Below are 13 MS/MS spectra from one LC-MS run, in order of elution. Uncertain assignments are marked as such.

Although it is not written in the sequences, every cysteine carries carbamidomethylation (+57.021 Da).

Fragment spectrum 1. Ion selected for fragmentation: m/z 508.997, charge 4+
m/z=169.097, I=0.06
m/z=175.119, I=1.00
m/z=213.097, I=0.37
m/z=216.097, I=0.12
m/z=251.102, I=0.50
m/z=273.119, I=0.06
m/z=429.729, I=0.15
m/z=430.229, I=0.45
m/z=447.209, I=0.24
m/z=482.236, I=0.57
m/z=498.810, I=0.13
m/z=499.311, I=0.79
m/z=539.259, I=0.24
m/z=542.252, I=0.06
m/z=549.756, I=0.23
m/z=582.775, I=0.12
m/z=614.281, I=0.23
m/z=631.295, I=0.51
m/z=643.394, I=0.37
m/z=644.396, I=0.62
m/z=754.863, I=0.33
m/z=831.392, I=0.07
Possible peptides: {"DYLKHNPSNPSFADRDR selected as M+1": "good"}
Calculated monoisotopic mass: 2030.9559 Da
Protein: Transketolase (tktA, Q88D62)
Location: 43-59
Organism: Pseudomonas putida
Measured neutral mass: 2031.959 Da (M+1 peak)
Order taken from the database: D1-N6, P10-D16
Ion assignments: 175.119 y1+, 482.236 y8++, 631.295 y11++, 251.102 a2+, 539.259 y9++, 582.775 y10++, 273.119 y2-NH3+

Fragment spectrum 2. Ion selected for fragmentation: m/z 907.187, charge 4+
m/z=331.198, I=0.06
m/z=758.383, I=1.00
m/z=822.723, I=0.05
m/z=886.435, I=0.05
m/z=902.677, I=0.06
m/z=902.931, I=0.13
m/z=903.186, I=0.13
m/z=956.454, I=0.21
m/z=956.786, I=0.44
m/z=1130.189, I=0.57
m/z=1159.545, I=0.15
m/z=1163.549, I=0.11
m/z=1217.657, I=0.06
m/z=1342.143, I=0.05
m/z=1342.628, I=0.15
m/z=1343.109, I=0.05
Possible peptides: {"HVGGTTFLEPVGHRQEKGDYQESWQPQAMSPK selected as M+1": "tentative"}
Measured neutral mass: 3624.719 Da (M+1 peak)
Ion assignments: 758.383 y7+, 1130.189 y30+++, 956.786 b25+++ M+1, 956.454 b25+++, 1159.545 y10+, 903.186 prec-NH3++++ M+2, 902.931 prec-NH3++++ M+1, 902.677 prec-NH3++++, 331.198 y3+, 886.435 y8+, 1342.143 y23++, 822.723 b22+++

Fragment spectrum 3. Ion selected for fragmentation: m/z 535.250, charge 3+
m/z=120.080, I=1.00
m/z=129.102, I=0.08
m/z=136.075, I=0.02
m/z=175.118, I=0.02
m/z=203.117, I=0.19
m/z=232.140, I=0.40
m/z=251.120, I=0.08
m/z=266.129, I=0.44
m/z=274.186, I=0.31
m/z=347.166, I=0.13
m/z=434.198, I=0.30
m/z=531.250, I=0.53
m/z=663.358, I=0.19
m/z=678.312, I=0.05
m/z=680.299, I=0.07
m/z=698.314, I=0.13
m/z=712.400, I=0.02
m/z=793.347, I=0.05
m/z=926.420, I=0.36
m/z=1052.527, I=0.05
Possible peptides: {"KGDFYSIDFPSN[+0.9840]GR": "firm"}
Calculated monoisotopic mass: 1602.7314 Da
Protein: Uncharacterized protein (PP_1246, Q88NG3)
Location: 513-526
Organism: Pseudomonas putida
Measured neutral mass: 1602.728 Da
Order taken from the database: K1-S6
Ion assignments: 120.080 immonium F, 531.250 y5+, 266.129 y5++, 232.140 y2+, 926.420 b8+, 434.198 y4+, 347.166 y3+, 698.314 b6+, 680.299 b6-H2O+, 793.347 y7+, 678.312 y6+, 175.118 y1+, 136.075 immonium Y

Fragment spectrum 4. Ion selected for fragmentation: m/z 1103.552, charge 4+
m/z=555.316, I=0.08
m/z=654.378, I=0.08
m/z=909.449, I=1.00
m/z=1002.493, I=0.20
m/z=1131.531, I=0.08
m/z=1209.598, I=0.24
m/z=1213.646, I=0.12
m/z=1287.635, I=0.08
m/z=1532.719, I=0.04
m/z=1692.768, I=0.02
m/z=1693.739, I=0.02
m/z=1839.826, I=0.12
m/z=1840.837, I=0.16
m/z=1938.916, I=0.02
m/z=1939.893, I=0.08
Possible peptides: {"EHFEGITFGLELTEQLLVAFWETLYPTLEDGLDERAAR selected as M+2": "tentative", "EHFEGITFGLELTEQ[+0.9840]LLVAFWETLYPTLEDGLDERAAR selected as M+1": "speculative"}
The extra dalton could be deamidation or an isotope peak.
Measured neutral mass: 4410.179 Da (M+2 peak)
Ion assignments, assuming the first: 1002.493 y9+, 1131.531 b10+

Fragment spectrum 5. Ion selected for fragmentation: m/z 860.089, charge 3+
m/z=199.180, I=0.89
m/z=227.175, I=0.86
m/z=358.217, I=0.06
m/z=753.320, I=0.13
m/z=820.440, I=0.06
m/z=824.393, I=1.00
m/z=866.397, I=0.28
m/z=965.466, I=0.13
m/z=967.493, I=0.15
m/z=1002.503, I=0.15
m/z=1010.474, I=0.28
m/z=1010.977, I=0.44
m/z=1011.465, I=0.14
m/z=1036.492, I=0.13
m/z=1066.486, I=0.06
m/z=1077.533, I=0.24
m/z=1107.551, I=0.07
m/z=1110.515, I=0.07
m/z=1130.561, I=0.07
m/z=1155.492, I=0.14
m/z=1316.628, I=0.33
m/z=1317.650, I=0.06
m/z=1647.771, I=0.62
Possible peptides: {"LIMAQGSLDPSFGEYFYEAGPKR selected as M+2": "good"}
Calculated monoisotopic mass: 2575.2417 Da
Protein: Transcriptional regulator, tetR family (PP_1515, Q88MQ5)
Location: 119-141
Organism: Pseudomonas putida
Measured neutral mass: 2577.245 Da (M+2 peak)
Order taken from the database: A4-Q5, G6-D9, P10-F12, F16-R23
Ion assignments: 824.393 y14++, 199.180 a2+, 227.175 b2+, 1647.771 y14+, 1010.977 y18++ M+1, 1316.628 y11+, 1010.474 y18++, 967.493 y8+, 1130.561 y9+, 1317.650 b13+, 358.217 b3+

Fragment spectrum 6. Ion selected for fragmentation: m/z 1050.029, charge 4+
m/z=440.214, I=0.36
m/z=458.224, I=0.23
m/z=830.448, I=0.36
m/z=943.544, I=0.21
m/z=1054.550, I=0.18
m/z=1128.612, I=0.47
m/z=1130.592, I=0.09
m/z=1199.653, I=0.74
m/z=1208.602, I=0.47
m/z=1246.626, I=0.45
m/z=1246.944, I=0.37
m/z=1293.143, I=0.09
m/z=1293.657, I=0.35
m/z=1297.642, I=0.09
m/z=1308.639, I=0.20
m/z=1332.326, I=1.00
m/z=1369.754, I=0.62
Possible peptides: {"TVAGEIGSSTMPHKVNPIDFENSEGNLGIANALFQHLASK selected as M+3": "tentative", "TVAGEIGSSTMPHKVNPIDFEN[+0.9840]SEGNLGIANALFQHLASK selected as M+2": "speculative", "TVAGEIGSSTMPHKVNPIDFENSEGN[+0.9840]LGIANALFQHLASK selected as M+2": "speculative"}
The extra dalton could be deamidation or an isotope peak.
Measured neutral mass: 4196.087 Da (M+3 peak)
Ion assignments, assuming the first: 1199.653 y11+, 1369.754 y13+, 1128.612 y10+, 1208.602 y34+++, 440.214 b5-H2O+, 830.448 y7+, 458.224 b5+, 943.544 y8+, 1293.143 y24++

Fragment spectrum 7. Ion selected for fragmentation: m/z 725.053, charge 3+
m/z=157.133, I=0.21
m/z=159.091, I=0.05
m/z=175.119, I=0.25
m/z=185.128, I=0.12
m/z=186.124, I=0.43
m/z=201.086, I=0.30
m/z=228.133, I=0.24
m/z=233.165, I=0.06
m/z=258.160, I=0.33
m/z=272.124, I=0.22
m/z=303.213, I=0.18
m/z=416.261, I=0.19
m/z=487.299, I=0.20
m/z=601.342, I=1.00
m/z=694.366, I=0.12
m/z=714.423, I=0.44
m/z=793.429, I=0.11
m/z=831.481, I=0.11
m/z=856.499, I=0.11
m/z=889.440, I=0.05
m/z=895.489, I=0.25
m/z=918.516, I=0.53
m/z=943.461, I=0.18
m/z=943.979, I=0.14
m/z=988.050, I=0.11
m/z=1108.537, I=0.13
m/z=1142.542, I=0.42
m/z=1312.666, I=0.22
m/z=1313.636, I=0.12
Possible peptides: {"AILVGHN[+0.9840]SSFDLGFLNAAVAR": "good"}
Calculated monoisotopic mass: 2172.1328 Da
Protein: Ribonuclease T (rnt, Q88NW8)
Location: 106-126
Organism: Pseudomonas putida
Measured neutral mass: 2172.137 Da
Order taken from the database: A1-I2, L3-S8, S9-D11, A18-A20
Ion assignments: 601.342 y6+, 918.516 y9+, 714.423 y7+, 1142.542 b11+, 175.119 y1+, 228.133 internal LN, 1312.666 b13+, 157.133 a2+, 487.299 y5+, 416.261 y4+, 185.128 b2+, 793.429 b8+

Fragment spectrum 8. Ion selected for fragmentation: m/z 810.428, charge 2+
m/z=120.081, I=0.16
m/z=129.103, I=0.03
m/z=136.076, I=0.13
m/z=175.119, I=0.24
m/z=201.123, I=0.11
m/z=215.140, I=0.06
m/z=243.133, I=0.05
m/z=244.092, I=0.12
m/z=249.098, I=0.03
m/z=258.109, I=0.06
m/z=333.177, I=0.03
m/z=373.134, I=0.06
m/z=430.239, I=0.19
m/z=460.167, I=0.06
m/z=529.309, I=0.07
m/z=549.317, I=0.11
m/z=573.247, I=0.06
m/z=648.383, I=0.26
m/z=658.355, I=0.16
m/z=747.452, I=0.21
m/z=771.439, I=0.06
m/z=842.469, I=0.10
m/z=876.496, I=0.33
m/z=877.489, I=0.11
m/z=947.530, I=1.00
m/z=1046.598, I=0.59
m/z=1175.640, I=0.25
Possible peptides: {"LSDQEVAEVVNFIR selected as M+1": "firm"}
Calculated monoisotopic mass: 1617.8362 Da
Protein: Gluconate 2-dehydrogenase cytochrome c subunit (PP_3382, Q88HH6)
Location: 385-398
Organism: Pseudomonas putida
Measured neutral mass: 1618.841 Da (M+1 peak)
Order taken from the database: L1-S2, D3-Q4, N11-I13
Ion assignments: 947.530 y8+, 1046.598 y9+, 876.496 y7+, 648.383 y5+, 1175.640 y10+, 175.119 y1+, 747.452 y6+, 430.239 y7-NH3++, 120.081 immonium F, 244.092 internal DQ, 549.317 y4+, 201.123 b2+, 373.134 internal DQE, 460.167 internal SDQE, 573.247 b5+, 258.109 internal QE

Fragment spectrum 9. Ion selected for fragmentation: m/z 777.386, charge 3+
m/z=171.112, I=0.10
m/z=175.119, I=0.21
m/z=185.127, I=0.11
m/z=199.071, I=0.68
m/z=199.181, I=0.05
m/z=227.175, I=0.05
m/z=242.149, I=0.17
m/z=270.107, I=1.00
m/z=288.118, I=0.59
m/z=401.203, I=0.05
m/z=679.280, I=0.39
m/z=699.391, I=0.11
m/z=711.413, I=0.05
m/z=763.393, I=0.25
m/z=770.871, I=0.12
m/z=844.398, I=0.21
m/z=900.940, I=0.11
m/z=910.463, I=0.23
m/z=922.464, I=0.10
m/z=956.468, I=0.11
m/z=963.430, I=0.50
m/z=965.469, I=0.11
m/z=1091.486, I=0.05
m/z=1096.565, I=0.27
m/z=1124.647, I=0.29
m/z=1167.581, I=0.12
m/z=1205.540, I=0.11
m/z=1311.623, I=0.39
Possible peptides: {"DTALQLFTQGSAWFSSEQGKK selected as M+1": "good"}
Calculated monoisotopic mass: 2328.1386 Da
Protein: Amidohydrolase 3 domain-containing protein (PP_5252, Q88CC9)
Location: 517-537
Organism: Pseudomonas putida
Measured neutral mass: 2329.136 Da (M+1 peak)
Order taken from the database: D1-A3, T8-Q9, G10-S11, A12-W13, S15-K21
Ion assignments: 270.107 b3-H2O+, 199.071 b2-H2O+, 288.118 b3+, 1311.623 y12+, 763.393 y7+, 910.463 y8+, 844.398 y15++, 242.149 internal LQ, 1167.581 y10+, 770.871 y14++, 956.468 y17-NH3++, 900.940 y16++, 185.127 internal AL, 401.203 b4+

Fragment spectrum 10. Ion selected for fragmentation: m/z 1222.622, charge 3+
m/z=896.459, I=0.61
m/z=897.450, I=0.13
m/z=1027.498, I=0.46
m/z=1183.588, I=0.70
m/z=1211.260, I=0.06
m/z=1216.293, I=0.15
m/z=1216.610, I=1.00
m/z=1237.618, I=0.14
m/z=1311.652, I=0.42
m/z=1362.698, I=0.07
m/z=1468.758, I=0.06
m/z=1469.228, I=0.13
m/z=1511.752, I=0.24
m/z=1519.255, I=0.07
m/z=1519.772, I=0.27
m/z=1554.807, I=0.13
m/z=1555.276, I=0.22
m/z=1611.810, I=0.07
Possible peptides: {"QSDILATGGVHIGGTDFDKQ[+0.9840]LSLQGVMPLFGYGSR": "tentative", "QSDILATGGVHIGGTDFDKQLSLQGVMPLFGYGSR selected as M+1": "tentative"}
The extra dalton could be deamidation or an isotope peak.
Protein: DnaK protein (PP_4849, Q88DH6)
Location: 210-244
Organism: Pseudomonas putida
Measured neutral mass: 3664.844 Da
Ion assignments, assuming the first: 1216.610 prec-H2O+++, 1183.588 y11+, 896.459 y8+, 1027.498 y9+, 1311.652 y12+, 1519.772 y29++, 1511.752 y14+, 1555.276 y30++, 1237.618 y23++, 1469.228 y28++, 1362.698 y25++, 1611.810 y31++

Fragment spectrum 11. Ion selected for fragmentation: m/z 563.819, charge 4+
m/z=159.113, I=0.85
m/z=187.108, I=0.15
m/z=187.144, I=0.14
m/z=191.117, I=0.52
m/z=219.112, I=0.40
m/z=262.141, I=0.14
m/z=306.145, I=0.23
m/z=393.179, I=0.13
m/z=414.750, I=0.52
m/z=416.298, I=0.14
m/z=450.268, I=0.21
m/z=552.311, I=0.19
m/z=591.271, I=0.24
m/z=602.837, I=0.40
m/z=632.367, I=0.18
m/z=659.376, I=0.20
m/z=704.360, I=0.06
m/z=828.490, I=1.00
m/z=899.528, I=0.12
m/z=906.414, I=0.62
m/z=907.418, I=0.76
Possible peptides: {"SVTSPM[+15.9949]SLIITGFAPVTDIRK selected as M+3": "good"}
Calculated monoisotopic mass: 2248.2137 Da
Protein: Phosphoribosylformylglycinamidine synthase (purL, Q88P16)
Location: 791-811
Organism: Pseudomonas putida
Measured neutral mass: 2251.247 Da (M+3 peak)
Order taken from the database: S1-V2, T3-I9, G12-F13, P15-V16, T17-D18, I19-K21
Ion assignments: 828.490 y7+, 159.113 a2+, 191.117 internal FA-CO, 414.750 y7++, 219.112 internal FA, 602.837 y11++, 306.145 internal TGF, 450.268 y8++, 659.376 y12++, 552.311 y10++, 632.367 y5+, 187.108 b2+, 416.298 y3+, 899.528 y8+

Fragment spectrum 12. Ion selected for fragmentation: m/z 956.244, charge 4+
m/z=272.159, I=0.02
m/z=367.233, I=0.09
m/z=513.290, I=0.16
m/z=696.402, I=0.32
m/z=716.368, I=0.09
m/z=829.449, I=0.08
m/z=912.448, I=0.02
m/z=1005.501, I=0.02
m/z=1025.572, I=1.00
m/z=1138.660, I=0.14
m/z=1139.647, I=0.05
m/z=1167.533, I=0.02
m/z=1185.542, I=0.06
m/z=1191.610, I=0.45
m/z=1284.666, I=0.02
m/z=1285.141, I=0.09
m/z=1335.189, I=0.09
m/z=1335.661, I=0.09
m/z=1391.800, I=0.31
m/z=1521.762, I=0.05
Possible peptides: {"IFSGSATTFGSEPNTQASLVDLGM[+15.9949]PGVLPVLNEQAVR selected as M+3": "tentative", "IFSGSATTFGSEPNTQASLVDLGM[+15.9949]PGVLPVLNQEAVR selected as M+3": "speculative"}
More than one sequence is compatible with the scan.
Measured neutral mass: 3820.947 Da (M+3 peak)
Ion assignments, assuming the first: 1025.572 y9+, 696.402 y13++, 1391.800 y13+, 513.290 y9++, 1138.660 y10+, 716.368 y6+, 367.233 internal PGVL, 829.449 y7+, 1185.542 b12+, 912.448 b9+, 272.159 internal ASL, 1167.533 b12-H2O+

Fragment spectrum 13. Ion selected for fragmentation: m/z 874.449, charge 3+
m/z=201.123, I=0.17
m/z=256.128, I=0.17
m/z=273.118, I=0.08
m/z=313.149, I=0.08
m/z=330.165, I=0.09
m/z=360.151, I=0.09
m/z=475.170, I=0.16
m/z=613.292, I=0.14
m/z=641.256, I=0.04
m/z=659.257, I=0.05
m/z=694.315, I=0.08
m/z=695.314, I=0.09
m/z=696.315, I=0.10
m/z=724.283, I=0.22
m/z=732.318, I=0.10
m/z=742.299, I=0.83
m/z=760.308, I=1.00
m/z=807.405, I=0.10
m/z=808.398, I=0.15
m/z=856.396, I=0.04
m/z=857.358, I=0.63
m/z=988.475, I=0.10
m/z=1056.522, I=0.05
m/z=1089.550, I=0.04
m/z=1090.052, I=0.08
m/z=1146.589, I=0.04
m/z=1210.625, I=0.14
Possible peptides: {"TVELMEEVAKRVEQEGIEAWFK": "tentative"}
Measured neutral mass: 2620.325 Da
Ion assignments: 201.123 b2+, 330.165 b3+, 1090.052 y18++, 1146.589 y19++, 1089.550 y9-H2O+

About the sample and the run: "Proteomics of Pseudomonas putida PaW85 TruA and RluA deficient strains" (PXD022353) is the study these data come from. Taxonomy: Pseudomonas putida KT2440. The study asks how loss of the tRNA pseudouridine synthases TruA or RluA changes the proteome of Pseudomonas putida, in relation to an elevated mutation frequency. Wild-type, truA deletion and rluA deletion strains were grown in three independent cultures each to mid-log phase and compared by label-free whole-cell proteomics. Sample details: strain: PaW85 (KT2440 isogenic); material: whole cells; genotype: wild type; medium: M9 glucose + casamino acids; time: mid-log phase. Enzyme: trypsin. Tandem mass spectra were obtained on LTQ Orbitrap XL.